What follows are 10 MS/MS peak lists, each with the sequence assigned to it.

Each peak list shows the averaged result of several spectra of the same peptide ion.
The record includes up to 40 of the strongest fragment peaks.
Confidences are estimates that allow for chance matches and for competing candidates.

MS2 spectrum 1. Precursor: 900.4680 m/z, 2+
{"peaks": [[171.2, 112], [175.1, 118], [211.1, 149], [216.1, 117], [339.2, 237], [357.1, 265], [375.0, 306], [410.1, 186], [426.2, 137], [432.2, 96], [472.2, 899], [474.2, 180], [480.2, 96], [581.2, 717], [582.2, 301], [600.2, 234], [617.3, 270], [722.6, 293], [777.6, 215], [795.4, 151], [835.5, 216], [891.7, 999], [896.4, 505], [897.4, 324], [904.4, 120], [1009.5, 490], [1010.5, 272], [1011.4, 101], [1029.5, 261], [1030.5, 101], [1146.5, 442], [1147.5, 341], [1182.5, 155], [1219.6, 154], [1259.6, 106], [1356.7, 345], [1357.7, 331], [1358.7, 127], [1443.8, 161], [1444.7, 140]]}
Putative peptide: EVQSPIHLTVDTGFTR [99%]
Monoisotopic mass: 1798.9214 Da
Peak identities: prec-H2O++ 891.7; y5 581.2; y8 896.4; y9 1009.5; y10 1146.5; y12 1356.7; y10 isotope 1147.5; y12 isotope 1357.7; y8 isotope 897.4; y5 isotope 582.2; y13++ 722.6; y9 isotope 1010.5; b3 357.1; b3-H2O 339.2; y14-H2O++ 777.6; y13 1443.8; b11 1219.6; y7 795.4; b2-H2O 211.1; y13 isotope 1444.7; b4-H2O 426.2; b8 904.4; y1 175.1; y11 1259.6; y4 480.2

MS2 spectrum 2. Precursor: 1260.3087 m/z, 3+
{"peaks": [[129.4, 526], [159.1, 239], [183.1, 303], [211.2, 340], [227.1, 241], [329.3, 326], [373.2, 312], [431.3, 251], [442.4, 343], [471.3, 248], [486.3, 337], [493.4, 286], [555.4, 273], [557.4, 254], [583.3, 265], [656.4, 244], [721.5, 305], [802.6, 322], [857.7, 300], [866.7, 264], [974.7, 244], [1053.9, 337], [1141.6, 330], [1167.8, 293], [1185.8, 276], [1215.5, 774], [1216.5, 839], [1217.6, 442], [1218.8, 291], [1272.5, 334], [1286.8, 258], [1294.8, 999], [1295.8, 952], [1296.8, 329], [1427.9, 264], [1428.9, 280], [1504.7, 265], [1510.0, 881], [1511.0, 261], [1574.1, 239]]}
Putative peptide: ALDDAFKPLGISDWN(deam)SIFWVAHPGGPAILDQVEAK [85%]
Monoisotopic mass: 3777.9043 Da
From protein: Chalcone synthase C2 (C2, P24825)
Position in protein: 286-320
Organism: Zea mays
Peak identities: y13 1294.8; y13 isotope 1295.8; y28++ 1510.0; b5 486.3; b11 1141.6; y7 802.6; b16++ 866.7; y5-NH3 557.4; y27+++ 974.7; y29++ 1574.1; immonium W 159.1

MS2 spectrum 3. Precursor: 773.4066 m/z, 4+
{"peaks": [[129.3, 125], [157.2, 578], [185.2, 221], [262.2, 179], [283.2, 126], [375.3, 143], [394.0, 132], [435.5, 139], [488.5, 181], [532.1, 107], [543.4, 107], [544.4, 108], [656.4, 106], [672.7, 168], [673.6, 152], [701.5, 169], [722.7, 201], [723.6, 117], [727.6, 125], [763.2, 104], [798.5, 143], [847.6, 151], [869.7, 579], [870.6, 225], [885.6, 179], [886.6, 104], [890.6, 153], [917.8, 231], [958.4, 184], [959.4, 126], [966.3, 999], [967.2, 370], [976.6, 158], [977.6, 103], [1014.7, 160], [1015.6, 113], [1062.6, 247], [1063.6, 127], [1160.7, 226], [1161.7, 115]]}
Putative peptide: ALEYLHASFQPPIVHQNFEPANVLLDK [90%]
Monoisotopic mass: 3089.5975 Da
Peak identities: y17++ 966.3; y8 869.7; a2 157.2; y16++ 917.8; b10 1160.7; y8 isotope 870.6; b2 185.2; y4 488.5; y2 262.2; b8 885.6; y6 701.5; b9-H2O 1014.7; b7 798.5; y3 375.3; y8++ 435.5; b6 727.6; b10 isotope 1161.7; b9-H2O isotope 1015.6; y13++ 763.2; b8 isotope 886.6

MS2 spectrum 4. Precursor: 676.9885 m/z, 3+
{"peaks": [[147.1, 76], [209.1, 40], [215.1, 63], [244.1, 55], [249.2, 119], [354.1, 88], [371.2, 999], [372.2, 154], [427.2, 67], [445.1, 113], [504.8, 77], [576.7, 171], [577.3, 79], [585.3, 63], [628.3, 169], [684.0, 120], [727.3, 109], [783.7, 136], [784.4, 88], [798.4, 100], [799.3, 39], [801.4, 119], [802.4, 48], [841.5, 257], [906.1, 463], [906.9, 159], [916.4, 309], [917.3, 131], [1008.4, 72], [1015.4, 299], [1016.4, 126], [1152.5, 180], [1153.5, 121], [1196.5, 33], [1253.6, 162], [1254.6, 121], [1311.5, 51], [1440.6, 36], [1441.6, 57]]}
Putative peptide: AFEDAEITHVDDTVDPVR [99%]
Monoisotopic mass: 2027.9436 Da
Peak identities: y3 371.2; y16++ 906.1; y8 916.4; y9 1015.4; y15++ 841.5; y10 1152.5; y10++ 576.7; y11 1253.6; y3 isotope 372.2; y14++ 783.7; y8 isotope 917.3; y9 isotope 1016.4; y10 isotope 1153.5; y11 isotope 1254.6; y12++ 684.0; y7 801.4; b4-H2O 445.1; y3-NH3 354.1; y5 585.3; y7 isotope 802.4

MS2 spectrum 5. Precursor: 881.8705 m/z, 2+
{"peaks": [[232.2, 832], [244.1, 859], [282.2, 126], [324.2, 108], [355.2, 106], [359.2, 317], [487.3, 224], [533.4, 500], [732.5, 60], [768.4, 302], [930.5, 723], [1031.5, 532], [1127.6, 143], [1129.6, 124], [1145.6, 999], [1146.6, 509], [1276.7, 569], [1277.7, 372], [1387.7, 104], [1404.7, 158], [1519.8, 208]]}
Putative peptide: DQDQMNTYSFSVDGR [99%]
Monoisotopic mass: 1761.7264 Da
From protein: DNA-directed RNA polymerase subunit beta'' (rpoC2, P16025)
Position in protein: 499-513
Organism: Zea mays
Peak identities: y10 1145.6; b2 244.1; y2 232.2; y8 930.5; y11 1276.7; y9 1031.5; y10 isotope 1146.6; y5 533.4; y11 isotope 1277.7; b3 359.2; b4 487.3; y13 1519.8; y12 1404.7; y10-H2O 1127.6; y12-NH3 1387.7; b6 732.5

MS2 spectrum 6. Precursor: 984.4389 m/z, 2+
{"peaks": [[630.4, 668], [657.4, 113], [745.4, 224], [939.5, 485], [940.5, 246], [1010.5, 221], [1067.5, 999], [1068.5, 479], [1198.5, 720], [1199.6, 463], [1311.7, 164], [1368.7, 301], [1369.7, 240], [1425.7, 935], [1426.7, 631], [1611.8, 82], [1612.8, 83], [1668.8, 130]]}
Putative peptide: DLAGWGGLMGAGHDYYER [99%]
Monoisotopic mass: 1966.8632 Da
Peak identities: y9 1067.5; y13 1425.7; y10 1198.5; y4 630.4; y13 isotope 1426.7; y7 939.5; y9 isotope 1068.5; y10 isotope 1199.6; y12 1368.7; y12 isotope 1369.7; y5 745.4; y8 1010.5; y11 1311.7; y15 1668.8; b7 657.4; y14 isotope 1612.8; y14 1611.8

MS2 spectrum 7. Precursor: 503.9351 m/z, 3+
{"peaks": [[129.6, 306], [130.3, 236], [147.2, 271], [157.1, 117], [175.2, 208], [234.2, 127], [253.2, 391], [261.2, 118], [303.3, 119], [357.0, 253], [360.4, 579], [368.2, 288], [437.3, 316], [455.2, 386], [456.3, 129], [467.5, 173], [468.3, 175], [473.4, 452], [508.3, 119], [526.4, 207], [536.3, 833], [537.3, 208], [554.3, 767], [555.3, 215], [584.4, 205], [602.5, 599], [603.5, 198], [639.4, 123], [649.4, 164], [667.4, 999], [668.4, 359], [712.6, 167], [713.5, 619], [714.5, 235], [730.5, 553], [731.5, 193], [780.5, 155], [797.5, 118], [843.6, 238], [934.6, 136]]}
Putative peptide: DHDSVLLQEIGGVK [99%]
Monoisotopic mass: 1508.7835 Da
Peak identities: b6 667.4; b5-H2O 536.3; b5 554.3; y6 602.5; y4 360.4; y7 730.5; y5 473.4; b2 253.2; b4 455.2; b6 isotope 668.4; b4-H2O 437.3; b3 368.2; y1 147.2; y7-H2O++ 357.0; y8 843.6; b5 isotope 555.3; b5-H2O isotope 537.3; a5 526.4; y6-H2O 584.4; y6 isotope 603.5; y7 isotope 731.5; b6-H2O 649.4; b7 780.5; b4 isotope 456.3; a6 639.4; y3 303.3

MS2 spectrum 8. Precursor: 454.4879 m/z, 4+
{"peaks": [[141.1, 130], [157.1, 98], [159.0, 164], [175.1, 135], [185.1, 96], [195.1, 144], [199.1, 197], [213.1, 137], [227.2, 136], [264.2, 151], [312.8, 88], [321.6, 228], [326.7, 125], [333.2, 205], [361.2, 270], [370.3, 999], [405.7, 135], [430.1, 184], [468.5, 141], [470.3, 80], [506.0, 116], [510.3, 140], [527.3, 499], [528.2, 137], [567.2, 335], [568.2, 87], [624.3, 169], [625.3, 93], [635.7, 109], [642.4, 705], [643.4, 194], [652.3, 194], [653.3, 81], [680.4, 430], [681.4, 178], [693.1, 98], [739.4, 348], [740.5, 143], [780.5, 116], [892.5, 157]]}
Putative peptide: DAWHGLVLLAPN(deam)GHGTR [99%]
Monoisotopic mass: 1813.9224 Da
Peak identities: y7++ 370.3; y6 642.4; y5 527.3; b6 680.4; y7 739.4; b5 567.2; y3 333.2; y6 isotope 643.4; a6 652.3; b6 isotope 681.4; y6-H2O 624.3; immonium W 159.0; b8 892.5; y5++ 264.2; y7 isotope 740.5; y5 isotope 528.2; y1 175.1; y8++ 405.7; b5 isotope 568.2; y4 470.3

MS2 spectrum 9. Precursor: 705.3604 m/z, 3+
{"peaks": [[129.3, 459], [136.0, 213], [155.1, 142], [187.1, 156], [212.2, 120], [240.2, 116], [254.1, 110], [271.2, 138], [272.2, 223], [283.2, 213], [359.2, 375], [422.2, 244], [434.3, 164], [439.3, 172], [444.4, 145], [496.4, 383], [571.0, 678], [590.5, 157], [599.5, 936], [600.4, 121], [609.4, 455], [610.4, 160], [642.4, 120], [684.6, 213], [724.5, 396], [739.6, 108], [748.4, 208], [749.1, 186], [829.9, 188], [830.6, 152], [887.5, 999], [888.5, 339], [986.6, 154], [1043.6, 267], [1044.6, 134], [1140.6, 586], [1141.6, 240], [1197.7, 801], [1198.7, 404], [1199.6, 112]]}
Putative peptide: EGVK(ac)YGAGIGPGVYDIHSPR [85%]; or (ac)-EGVKYGAGIGPGVYDIHSPR [15%]
The fragments leave the site open.
Monoisotopic mass: 2113.0593 Da
Peak identities for the leading candidate: y7 887.5; y11++ 599.5; y11 1197.7; y10++ 571.0; y10 1140.6; y5 609.4; y11 isotope 1198.7; y6 724.5; y4 496.4; y3 359.2; y7 isotope 888.5; y9 1043.6; y10 isotope 1141.6; y2 272.2; y13++ 684.6; immonium Y 136.0; y15++ 748.4; y16++ 829.9; b4-NH3 439.3; y5 isotope 610.4; y11-H2O++ 590.5; b2 187.1; y8 986.6; y7++ 444.4; y9 isotope 1044.6; y2-H2O 254.1; y15-H2O++ 739.6

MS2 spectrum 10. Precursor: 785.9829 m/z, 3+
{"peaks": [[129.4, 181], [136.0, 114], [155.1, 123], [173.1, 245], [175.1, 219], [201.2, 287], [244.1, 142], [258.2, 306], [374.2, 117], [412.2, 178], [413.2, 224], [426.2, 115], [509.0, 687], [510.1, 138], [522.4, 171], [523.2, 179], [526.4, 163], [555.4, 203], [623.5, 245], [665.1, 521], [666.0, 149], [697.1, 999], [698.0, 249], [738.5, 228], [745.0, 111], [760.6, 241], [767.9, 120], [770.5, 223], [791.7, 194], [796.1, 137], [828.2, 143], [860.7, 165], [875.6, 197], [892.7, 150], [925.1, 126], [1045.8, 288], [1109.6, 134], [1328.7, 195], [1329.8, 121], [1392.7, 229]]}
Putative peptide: AEGAN(deam)EEDM(ox)PGESM(ox)DHTSFIR [99%]
Monoisotopic mass: 2354.9267 Da
Peak identities: y12++ 697.1; b3 258.2; b2 201.2; y5 623.5; a2 173.1; y6 760.6; y12 1392.7; y13++ 770.5; y1 175.1; y9++ or b6-H2O 555.4; y7 875.6; y4 522.4; y15++ 892.7; y14++ 828.2; y9 1109.6; b5-H2O 426.2

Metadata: The sample comes from Zea mays. Fragmented by HCD. Expect fragment mass errors of up to 0.5 m/z.